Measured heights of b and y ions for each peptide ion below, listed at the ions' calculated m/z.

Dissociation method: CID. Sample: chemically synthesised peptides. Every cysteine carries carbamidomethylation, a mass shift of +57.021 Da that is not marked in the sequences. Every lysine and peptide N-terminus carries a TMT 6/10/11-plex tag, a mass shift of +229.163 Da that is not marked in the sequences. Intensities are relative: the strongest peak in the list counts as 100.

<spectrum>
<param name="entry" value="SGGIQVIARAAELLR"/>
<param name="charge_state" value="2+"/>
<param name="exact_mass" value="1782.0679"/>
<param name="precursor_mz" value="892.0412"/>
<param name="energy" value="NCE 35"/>
<mzs>288.203 374.224 401.287 431.245 530.330 544.329 556.343 601.367 627.380 672.388 676.922 691.901 705.433 733.944 748.443 771.456 804.985 828.505 884.540 955.577 1012.626 1111.695 1253.753 1382.795 1495.879 1608.964</mzs>
<intensities>2.3 2.3 30.2 11.6 7.0 14.0 9.3 4.7 7.0 39.5 4.7 27.9 7.0 7.0 48.8 27.9 83.7 7.0 100.0 11.6 2.3 14.0 4.7 39.5 4.7 34.9</intensities>
<label>"y2" "b2" "y3" "b3" "y4" "b4" "b9(2+)" "y5" "b11(2+)" "b5" "y12(2+)" "b12(2+)" "y13(2+)" "y14(2+)" "b13(2+)" "b6" "b14(2+)" "y7" "b7" "b8" "y9" "y10" "b11" "b12" "b13" "b14"</label>
</spectrum>

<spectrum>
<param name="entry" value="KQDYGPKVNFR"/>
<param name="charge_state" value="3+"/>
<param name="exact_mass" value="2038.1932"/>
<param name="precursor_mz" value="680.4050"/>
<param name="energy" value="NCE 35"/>
<mzs>358.247 415.760 495.308 497.292 523.819 525.803 535.299 574.329 587.428 605.351 662.864 715.487 726.893 752.958 802.492 830.514 859.514 933.048 989.609 993.577 1046.631 1050.598 1209.694</mzs>
<intensities>1.0 15.0 2.0 1.0 3.0 3.0 3.0 2.0 5.0 100.0 6.0 2.0 1.0 1.0 3.0 46.0 5.0 14.0 1.0 1.0 2.0 1.0 5.0</intensities>
<label>"b2(2+)" "b3(2+)" "y6(2+)" "b4(2+)" "y7(2+)" "b5(2+)" "y4" "b6(2+)" "b1" "y8(2+)" "y9(2+)" "b2" "y10(2+)" "b7(2+)" "b8(2+)" "b3" "b9(2+)" "b10(2+)" "y6" "b4" "y7" "b5" "y8"</label>
</spectrum>

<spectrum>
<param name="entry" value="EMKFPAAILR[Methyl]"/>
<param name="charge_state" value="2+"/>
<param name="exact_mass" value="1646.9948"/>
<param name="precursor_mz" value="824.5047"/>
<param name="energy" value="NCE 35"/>
<mzs>302.219 327.719 359.213 401.253 415.303 486.340 490.253 546.320 557.377 579.882 581.838 617.357 645.402 654.430 673.899 730.441 801.498 847.511 994.580 1158.756 1162.669 1233.707 1289.797 1346.791 1459.875</mzs>
<intensities>3.0 5.0 15.0 7.0 3.0 4.0 9.0 3.0 3.0 12.0 37.0 89.0 92.0 37.0 100.0 94.0 41.0 29.0 31.0 14.0 7.0 18.0 21.0 21.0 40.0</intensities>
<label>"y2" "y6(2+)" "b1" "y7(2+)" "y3" "y4" "b2" "b5(2+)" "y5" "y8(2+)" "b6(2+)" "b7(2+)" "y9(2+)" "y6" "b8(2+)" "b9(2+)" "y7" "b3" "b4" "y8" "b6" "b7" "y9" "b8" "b9"</label>
</spectrum>

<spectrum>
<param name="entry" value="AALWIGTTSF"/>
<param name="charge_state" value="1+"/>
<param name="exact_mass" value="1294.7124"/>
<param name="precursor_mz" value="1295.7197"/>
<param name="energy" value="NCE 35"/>
<mzs>372.244 485.328 625.319 671.408 784.492 811.398 841.513 924.483 942.561 1043.609 1130.641</mzs>
<intensities>10.0 45.0 2.0 85.0 100.0 3.0 36.0 10.0 49.0 36.0 39.0</intensities>
<label>"b2" "b3" "y6" "b4" "b5" "y7" "b6" "y8" "b7" "b8" "b9"</label>
</spectrum>

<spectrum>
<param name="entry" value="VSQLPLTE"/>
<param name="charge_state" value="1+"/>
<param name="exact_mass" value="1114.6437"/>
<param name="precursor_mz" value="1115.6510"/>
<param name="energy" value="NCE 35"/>
<mzs>329.239 416.271 459.245 544.329 572.329 657.413 754.466 787.420 867.550 968.598</mzs>
<intensities>4.0 8.0 5.0 54.0 2.0 100.0 5.0 1.0 25.0 35.0</intensities>
<label>"b1" "b2" "y4" "b3" "y5" "b4" "b5" "y7" "b6" "b7"</label>
</spectrum>

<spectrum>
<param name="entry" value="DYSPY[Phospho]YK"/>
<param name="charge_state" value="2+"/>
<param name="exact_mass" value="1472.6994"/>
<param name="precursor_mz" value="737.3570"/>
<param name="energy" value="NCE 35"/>
<mzs>345.197 376.276 440.214 508.260 539.339 565.262 595.292 692.345 782.369 879.422 935.375 966.453 1098.438 1129.517</mzs>
<intensities>29.0 10.0 2.0 31.0 5.0 2.0 85.0 1.0 3.0 100.0 2.0 31.0 4.0 15.0</intensities>
<label>"b1" "y1" "y4(2+)" "b2" "y2" "y6(2+)" "b3" "b4" "y3" "y4" "b5" "y5" "b6" "y6"</label>
</spectrum>

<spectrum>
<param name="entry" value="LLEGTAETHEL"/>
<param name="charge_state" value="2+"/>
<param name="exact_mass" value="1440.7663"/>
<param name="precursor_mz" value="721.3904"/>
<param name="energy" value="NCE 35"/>
<mzs>343.254 398.203 456.338 499.251 585.381 591.322 628.294 642.402 655.843 699.331 743.450 814.487 857.400 943.530 986.443 1044.578 1099.527 1181.636</mzs>
<intensities>2.0 6.0 2.0 6.0 5.0 26.0 2.0 15.0 100.0 6.0 2.0 4.0 2.0 16.0 1.0 18.0 2.0 1.0</intensities>
<label>"b1" "y3" "b2" "y4" "b3" "b9(2+)" "y5" "b4" "b10(2+)" "y6" "b5" "b6" "y8" "b7" "y9" "b8" "y10" "b9"</label>
</spectrum>

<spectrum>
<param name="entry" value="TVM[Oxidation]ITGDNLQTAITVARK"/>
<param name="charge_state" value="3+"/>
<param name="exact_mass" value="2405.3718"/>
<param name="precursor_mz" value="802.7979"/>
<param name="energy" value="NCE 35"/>
<mzs>808.470 915.536 916.614 963.502</mzs>
<intensities>100.0 100.0 100.0 100.0</intensities>
<label>"y13(2+)" "y15(2+)" "y6" "b7"</label>
</spectrum>

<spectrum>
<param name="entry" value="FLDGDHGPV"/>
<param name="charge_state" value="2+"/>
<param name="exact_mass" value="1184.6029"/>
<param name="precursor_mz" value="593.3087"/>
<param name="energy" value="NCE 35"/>
<mzs>215.139 272.160 377.239 409.219 457.732 486.243 490.323 524.246 534.769 581.268 605.350 662.371 696.295 777.398 809.379 914.457 971.478</mzs>
<intensities>27.0 19.0 5.0 16.0 57.0 100.0 9.0 5.0 63.0 41.0 56.0 3.0 3.0 47.0 13.0 51.0 50.0</intensities>
<label>"y2" "y3" "b1" "y4" "b6(2+)" "b7(2+)" "b2" "y5" "b8(2+)" "y6" "b3" "b4" "y7" "b5" "y8" "b6" "b7"</label>
</spectrum>

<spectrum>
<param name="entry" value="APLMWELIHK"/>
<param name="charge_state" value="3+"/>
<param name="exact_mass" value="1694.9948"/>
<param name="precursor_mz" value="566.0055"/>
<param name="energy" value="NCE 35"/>
<mzs>257.171 301.207 313.713 370.255 376.276 434.776 511.344 513.335 527.816 593.336 626.419 642.385 660.870 698.405 739.503 828.464 868.545 957.507 1070.591 1183.675 1185.665</mzs>
<intensities>34.0 3.0 12.0 9.0 46.0 3.0 9.0 100.0 4.0 1.0 25.0 47.0 19.0 7.0 8.0 12.0 3.0 29.0 19.0 13.0 3.0</intensities>
<label>"y2(2+)" "b1" "y3(2+)" "y4(2+)" "y1" "y5(2+)" "b3" "y2" "y6(2+)" "y7(2+)" "y3" "b4" "b9(2+)" "y9(2+)" "y4" "b5" "y5" "b6" "b7" "b8" "y7"</label>
</spectrum>

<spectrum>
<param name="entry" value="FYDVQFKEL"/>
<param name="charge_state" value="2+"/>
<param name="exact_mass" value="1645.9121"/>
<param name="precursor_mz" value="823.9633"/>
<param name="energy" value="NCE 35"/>
<mzs>377.239 496.803 540.302 618.402 635.848 655.329 693.895 754.397 758.416 765.471 882.456 893.529 992.598 1029.524 1107.625 1270.688</mzs>
<intensities>14.0 23.0 10.0 12.0 13.0 100.0 49.0 15.0 81.0 25.0 14.0 15.0 82.0 7.0 15.0 19.0</intensities>
<label>"b1" "y6(2+)" "b2" "y3" "y8(2+)" "b3" "b7(2+)" "b4" "b8(2+)" "y4" "b5" "y5" "y6" "b6" "y7" "y8"</label>
</spectrum>

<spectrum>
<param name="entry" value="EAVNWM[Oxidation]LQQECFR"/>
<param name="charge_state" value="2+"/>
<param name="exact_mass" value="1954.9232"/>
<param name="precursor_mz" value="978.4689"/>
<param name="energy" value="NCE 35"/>
<mzs>322.187 359.213 430.250 482.218 529.318 611.261 980.462 1089.560 1127.497 1217.619 1313.577 1345.677 1427.620 1474.720 1526.688 1597.725 1634.750 1781.819</mzs>
<intensities>5.9 58.8 79.4 55.9 100.0 32.3 17.7 35.3 38.2 35.3 44.1 23.5 73.5 35.3 26.5 47.1 5.9 17.7</intensities>
<label>"y2" "b1" "b2" "y3" "b3" "y4" "y7" "b7" "y8" "b8" "y9" "b9" "y10" "b10" "y11" "y12" "b11" "b12"</label>
</spectrum>